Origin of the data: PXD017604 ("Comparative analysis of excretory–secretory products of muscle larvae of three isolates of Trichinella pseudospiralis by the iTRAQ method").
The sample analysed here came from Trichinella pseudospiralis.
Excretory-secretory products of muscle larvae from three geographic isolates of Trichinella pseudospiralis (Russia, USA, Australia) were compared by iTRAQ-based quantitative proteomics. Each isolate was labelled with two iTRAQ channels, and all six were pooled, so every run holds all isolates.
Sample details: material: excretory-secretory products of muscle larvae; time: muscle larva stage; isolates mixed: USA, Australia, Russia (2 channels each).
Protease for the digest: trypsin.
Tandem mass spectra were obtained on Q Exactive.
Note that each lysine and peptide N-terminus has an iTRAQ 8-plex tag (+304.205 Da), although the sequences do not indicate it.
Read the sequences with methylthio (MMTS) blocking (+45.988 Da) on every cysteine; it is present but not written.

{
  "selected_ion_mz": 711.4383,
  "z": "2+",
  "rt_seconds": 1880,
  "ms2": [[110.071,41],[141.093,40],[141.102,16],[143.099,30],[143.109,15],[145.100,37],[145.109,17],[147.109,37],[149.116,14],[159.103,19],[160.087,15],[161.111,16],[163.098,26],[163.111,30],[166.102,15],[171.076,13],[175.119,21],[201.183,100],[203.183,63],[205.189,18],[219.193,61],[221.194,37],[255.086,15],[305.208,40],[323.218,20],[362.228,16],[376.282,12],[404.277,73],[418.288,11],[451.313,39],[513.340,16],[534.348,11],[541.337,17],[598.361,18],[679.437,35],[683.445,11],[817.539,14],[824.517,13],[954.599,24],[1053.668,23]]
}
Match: VHGILM[Oxidation]K
Est. probability: 98%
Modified residues: oxidation on M6
Elemental formula: C50[13C]14H112N16[15N]2O15S
Theoretical neutral mass: 1420.8686 Da
Mass error: -4.6 ppm
Intensity explained: 33%
Identified fragments: 404.277 b1+; 110.071 immonium H; 305.208 cleaved tag; 451.313 y1+; 679.437 precursor-CH4SO++; 954.599 y6-CH4SO+; 598.361 b3+; 541.337 b2+; 513.340 a2+; 817.539 y5-CH4SO+; 824.517 b5+; 376.282 a1+; 534.348 y2-CH4SO+